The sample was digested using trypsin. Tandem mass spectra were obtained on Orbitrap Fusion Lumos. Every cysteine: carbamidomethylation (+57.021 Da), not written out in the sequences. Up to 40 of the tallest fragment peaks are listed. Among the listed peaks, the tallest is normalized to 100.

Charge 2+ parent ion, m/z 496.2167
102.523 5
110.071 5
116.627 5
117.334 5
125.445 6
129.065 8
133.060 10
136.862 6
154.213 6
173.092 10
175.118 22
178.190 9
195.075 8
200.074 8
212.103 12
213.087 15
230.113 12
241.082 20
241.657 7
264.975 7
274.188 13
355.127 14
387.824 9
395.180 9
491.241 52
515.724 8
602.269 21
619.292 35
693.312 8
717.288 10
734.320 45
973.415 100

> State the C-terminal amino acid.
Arginine, symbol R.

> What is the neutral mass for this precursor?
Neutral mass = 2 × (m/z − 1.00728) = 990.419 Da.

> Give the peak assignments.
- 175.118: y(1)
- 274.188: y(2)
- 491.241: y(4)
- 619.292: y(5)
- 734.320: y(6)
- 602.269: y(5)-NH3
- 717.288: y(6)-NH3
- 241.082: b(2)-NH3
- 355.127: b(3)-H2O
- 230.113: a(2)

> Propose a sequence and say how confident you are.
QEDQGCVR
Reliability: 99%